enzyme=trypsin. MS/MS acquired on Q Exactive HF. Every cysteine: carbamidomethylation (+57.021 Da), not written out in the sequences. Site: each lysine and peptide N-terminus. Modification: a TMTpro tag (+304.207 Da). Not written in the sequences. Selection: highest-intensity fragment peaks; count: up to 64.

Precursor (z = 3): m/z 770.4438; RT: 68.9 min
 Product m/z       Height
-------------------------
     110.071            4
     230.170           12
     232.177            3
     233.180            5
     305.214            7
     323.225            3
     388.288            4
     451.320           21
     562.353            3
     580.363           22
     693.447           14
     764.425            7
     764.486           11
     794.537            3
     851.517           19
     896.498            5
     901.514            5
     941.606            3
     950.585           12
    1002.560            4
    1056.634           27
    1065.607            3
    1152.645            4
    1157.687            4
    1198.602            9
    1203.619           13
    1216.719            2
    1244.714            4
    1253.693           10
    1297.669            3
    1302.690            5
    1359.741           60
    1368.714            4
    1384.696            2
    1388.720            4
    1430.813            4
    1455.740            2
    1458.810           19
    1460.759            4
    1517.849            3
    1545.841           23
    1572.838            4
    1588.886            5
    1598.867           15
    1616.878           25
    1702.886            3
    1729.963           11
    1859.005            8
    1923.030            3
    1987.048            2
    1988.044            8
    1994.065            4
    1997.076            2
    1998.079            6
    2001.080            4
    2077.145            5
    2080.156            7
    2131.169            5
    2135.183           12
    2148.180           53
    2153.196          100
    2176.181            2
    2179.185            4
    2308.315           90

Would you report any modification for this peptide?
Yes, it carries deamidation on N4.

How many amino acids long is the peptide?
Residue count: 13.

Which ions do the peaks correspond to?
305.21 → whole tag
451.32 → y1
562.35 → y2-H2O
580.36 → y2
693.45 → y3
764.49 → y4
794.54 → b2
851.52 → y5
941.61 → b3
950.59 → y6
1056.63 → b4
1065.61 → y7
1152.65 → y8
1157.69 → b5
1216.72 → a6
1244.71 → b6
1253.69 → y9
1359.74 → b7
1368.71 → y10
1430.81 → a8
1458.81 → b8
1517.85 → a9
1545.84 → b9
1588.89 → a10
1598.87 → b10-H2O
1616.88 → b10
1729.96 → b11
1859.01 → b12

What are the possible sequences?
GKFN[Deamidated]TSDVSAIEK
Confidence: 99%

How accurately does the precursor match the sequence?
Referenced to the computed m/z of 770.4438, the error is 0.0 ppm.

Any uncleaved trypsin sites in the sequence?
1 (after K2).

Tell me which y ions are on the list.
y1, y2, y3, y4, y5, y6, y7, y8, y9 and y10.

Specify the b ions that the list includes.
b2, b3, b4, b5, b6, b7, b8, b9, b10, b11 and b12.